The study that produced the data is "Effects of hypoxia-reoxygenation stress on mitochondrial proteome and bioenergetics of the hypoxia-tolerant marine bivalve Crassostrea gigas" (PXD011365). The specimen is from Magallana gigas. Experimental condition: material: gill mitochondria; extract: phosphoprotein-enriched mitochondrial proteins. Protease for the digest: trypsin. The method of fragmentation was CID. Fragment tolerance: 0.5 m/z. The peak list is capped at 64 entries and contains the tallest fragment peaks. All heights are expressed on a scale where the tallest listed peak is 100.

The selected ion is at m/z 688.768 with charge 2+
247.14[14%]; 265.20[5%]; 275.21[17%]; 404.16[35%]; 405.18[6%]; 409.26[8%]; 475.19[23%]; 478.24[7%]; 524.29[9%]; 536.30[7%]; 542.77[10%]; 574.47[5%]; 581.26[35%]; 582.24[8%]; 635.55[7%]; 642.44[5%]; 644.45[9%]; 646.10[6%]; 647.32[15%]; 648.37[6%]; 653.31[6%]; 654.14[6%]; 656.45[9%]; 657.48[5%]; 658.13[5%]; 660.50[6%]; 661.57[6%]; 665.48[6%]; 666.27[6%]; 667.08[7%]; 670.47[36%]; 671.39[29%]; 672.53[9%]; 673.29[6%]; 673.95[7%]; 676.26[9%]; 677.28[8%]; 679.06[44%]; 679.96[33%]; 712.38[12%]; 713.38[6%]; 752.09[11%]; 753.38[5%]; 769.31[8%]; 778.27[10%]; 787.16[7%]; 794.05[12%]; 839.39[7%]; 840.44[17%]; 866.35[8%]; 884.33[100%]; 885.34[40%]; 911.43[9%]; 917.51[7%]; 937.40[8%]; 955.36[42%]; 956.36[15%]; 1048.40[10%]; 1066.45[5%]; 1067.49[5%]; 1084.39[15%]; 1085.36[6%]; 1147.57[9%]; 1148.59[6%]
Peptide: EYEAN[Deamidated]GMGDFDK (98%)
Mods: deamidation on N5 | Formula: C58H81N13O24S | Calculated monoisotopic mass: 1375.5238 Da | Share of listed intensity explained: 54% | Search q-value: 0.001 | Stretches of unproven order: E1-Y2, F10-K12
Annotation: 409.26 is y3 +FDK | 524.29 is y4 +D | 581.26 is y5 +G | 712.38 is y6 +M | 769.31 is y7 +G | 884.33 is y8 +N[Deamidated] | 955.36 is y9 +A | 478.24 is y9^2+ | 1084.39 is y10 +E | 542.77 is y10^2+ | 866.35 is y8-18 | 937.40 is y9-18 | 1066.45 is y10-18 | 1067.49 is y10-17 | 275.21 is b2-18 | 404.16 is b3-18 | 475.19 is b4-18 | 647.32 is b6-18 | 778.27 is b7-18 | 265.20 is a2 | 405.18 is b3-18 isotope | 582.24 is y5 isotope | 648.37 is b6-18 isotope | 713.38 is y6 isotope | 885.34 is y8 isotope | 956.36 is y9 isotope | 1085.36 is y10 isotope